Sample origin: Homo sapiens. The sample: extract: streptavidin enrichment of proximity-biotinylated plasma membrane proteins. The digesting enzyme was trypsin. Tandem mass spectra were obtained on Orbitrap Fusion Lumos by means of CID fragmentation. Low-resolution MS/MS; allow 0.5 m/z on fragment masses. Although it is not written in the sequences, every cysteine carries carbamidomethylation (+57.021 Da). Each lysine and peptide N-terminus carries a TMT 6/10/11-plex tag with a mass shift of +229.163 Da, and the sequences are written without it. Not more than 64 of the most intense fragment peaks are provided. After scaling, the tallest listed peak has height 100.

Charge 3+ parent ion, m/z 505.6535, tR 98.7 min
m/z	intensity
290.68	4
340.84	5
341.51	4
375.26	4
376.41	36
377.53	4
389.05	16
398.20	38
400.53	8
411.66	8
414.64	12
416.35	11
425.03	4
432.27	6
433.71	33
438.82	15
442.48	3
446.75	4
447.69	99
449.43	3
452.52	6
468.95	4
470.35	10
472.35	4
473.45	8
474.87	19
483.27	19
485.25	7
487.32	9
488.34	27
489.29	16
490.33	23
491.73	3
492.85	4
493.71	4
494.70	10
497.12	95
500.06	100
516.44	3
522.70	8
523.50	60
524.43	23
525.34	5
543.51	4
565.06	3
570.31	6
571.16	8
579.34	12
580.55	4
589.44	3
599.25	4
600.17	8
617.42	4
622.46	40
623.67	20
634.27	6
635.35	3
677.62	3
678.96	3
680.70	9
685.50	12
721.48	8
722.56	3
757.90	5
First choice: VLHTNVVFK
P(correct): 0.99
Mods: only the fixed ones
Chemical formula: C66[13C]8H121N15[15N]2O16
Precursor mass error: +0.0 ppm
Protein's organism: Homo sapiens
Order taken from the database: V1-L2
Peak labels:
y1	376.41
y1 iso1	377.53
b5-H2O^2+	389.05
b5^2+	398.20
b2	442.48
b6^2+	447.69
b7^2+	497.12
precursor-H2O^3+	500.06
y2	523.50
y2 iso1	524.43
b3	579.34
y3	622.46
b4	680.70